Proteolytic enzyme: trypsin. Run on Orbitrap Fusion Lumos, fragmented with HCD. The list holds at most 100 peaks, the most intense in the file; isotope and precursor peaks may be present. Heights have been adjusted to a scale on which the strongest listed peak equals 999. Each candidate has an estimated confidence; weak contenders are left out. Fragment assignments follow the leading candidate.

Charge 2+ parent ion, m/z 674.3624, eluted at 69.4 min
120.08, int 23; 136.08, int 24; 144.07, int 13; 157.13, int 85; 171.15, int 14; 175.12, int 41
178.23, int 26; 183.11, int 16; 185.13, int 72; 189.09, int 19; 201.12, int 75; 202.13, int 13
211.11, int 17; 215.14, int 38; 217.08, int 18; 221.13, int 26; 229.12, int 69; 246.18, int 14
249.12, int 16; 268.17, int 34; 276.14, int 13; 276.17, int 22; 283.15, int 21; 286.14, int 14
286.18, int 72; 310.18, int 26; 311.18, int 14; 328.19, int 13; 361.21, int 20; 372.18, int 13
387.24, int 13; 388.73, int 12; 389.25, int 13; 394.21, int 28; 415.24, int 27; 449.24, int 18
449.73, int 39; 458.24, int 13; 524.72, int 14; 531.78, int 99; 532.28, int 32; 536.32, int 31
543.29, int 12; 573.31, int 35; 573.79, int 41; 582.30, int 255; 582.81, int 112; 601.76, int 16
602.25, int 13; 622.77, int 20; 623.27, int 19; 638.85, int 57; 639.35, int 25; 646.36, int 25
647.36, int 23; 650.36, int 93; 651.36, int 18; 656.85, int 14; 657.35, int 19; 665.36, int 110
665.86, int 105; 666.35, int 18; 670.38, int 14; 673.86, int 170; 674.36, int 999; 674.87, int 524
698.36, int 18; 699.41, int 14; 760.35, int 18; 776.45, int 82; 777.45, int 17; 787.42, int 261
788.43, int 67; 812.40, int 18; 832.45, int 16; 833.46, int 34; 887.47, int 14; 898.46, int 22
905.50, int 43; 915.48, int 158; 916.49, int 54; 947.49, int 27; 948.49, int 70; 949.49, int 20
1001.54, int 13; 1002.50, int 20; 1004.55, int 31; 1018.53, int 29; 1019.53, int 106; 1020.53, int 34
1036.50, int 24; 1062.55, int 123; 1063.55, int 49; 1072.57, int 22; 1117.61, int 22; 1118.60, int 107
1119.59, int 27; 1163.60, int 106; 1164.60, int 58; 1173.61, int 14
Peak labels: 175.12 y1 +R, 276.17 y2 +T, 389.25 y3 +L, 536.32 y4 +F, 650.36 y5 +N, 787.42 y6 +H, 394.21 y6++, 915.48 y7 +Q, 458.24 y7++, 1062.55 y8 +F, 531.78 y8++, 1163.60 y9 +T, 582.30 y9++, 638.85 y10++ +L, 185.13 b2 +AL, 286.18 b3 +T, 698.36 b6 +FQH, 812.40 b7 +N, 1072.57 b9 +FL, 1173.61 b10 +T, 898.46 y7-NH3, 449.24 y7-H2O++, 449.73 y7-NH3++, 573.79 y9-NH3++, 268.17 b3-H2O, 415.24 b4-H2O, 543.29 b5-H2O, 157.13 a2, 665.36 precursor-H2O++, 674.36 precursor++, 215.14 int. LT, 221.13 int. TF-CO, 249.12 int. TF, 276.14 int. FQ, 120.08 immonium F, 532.28 y8++ iso1, 582.81 y9++ iso1, 639.35 y10++ iso1, 651.36 y5 iso1, 665.86 precursor-H2O++ iso1, 674.87 precursor++ iso1, 788.43 y6 iso1, 916.49 y7 iso1, 1063.55 y8 iso1, 1164.60 y9 iso1
Rank 1: ALTFQHNFLTR
ID confidence: confident, 99%
PTMs: none; Chemical formula: C62H94N18O16; Precursor mass error: +0.5 ppm; Share of listed intensity explained: 71%; Cleavages seen: 10 of 10; Peptide ends: one end was not made by the enzyme